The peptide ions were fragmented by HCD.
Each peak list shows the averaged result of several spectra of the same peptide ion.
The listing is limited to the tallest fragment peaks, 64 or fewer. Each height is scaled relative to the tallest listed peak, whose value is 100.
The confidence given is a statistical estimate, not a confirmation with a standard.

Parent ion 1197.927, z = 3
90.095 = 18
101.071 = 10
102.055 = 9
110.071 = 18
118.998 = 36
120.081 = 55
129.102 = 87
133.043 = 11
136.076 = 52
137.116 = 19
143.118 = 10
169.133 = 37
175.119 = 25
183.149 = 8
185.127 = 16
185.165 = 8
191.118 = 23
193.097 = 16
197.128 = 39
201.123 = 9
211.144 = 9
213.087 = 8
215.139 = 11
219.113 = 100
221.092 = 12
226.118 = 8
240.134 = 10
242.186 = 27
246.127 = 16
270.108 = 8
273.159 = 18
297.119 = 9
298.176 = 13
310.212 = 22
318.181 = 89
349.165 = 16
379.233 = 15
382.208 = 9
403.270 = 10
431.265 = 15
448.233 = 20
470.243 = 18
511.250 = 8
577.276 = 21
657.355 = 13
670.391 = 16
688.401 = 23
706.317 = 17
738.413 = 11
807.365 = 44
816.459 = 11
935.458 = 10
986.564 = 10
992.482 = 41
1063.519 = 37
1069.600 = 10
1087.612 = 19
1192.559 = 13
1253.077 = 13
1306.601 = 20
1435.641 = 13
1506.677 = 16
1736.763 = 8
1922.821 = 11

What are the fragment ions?
175.119 is y1, 349.165 is y3, 448.233 is y4, 577.276 is y5, 706.317 is y6, 807.365 is y7, 935.458 is y8, 992.482 is y9, 1063.519 is y10, 1192.559 is y11, 1306.601 is y12, 1435.641 is y13, 1506.677 is y14, 1736.763 is y16, 1922.821 is y18, 1253.077 is y23^2+, 219.113 is b2, 318.181 is b3, 431.265 is b4, 688.401 is b6, 816.459 is b7, 986.564 is b9, 1087.612 is b10, 670.391 is b6-H2O, 1069.600 is b10-H2O, 191.118 is a2, 403.270 is a4, 169.133 is internal PV-CO, 197.128 is internal PV, 215.139 is internal LT, 242.186 is internal LK, 298.176 is internal TPV, 310.212 is internal PVL, 470.243 is internal PVLC(cam), 101.071 is imm(Q), 102.055 is imm(E), 120.081 is imm(F), 133.043 is imm(C(cam))

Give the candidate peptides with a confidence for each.
FAVLKEQGLTPVLC(cam)IGETEAENEAGKTEEVCAR (confidence 0.99)

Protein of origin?
Triosephosphate isomerase (tpiA, P0A858), residues 113 to 145.

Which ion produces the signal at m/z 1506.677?
m/z 1506.677 represents y14, namely the last 14 residues (AENEAGKTEEVCAR), charge 1+.

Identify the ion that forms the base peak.
m/z 219.113, ion b2, the first 2 residues (FA), charge 1+.

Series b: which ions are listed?
b2, b3, b4, b6, b7, b9 and b10.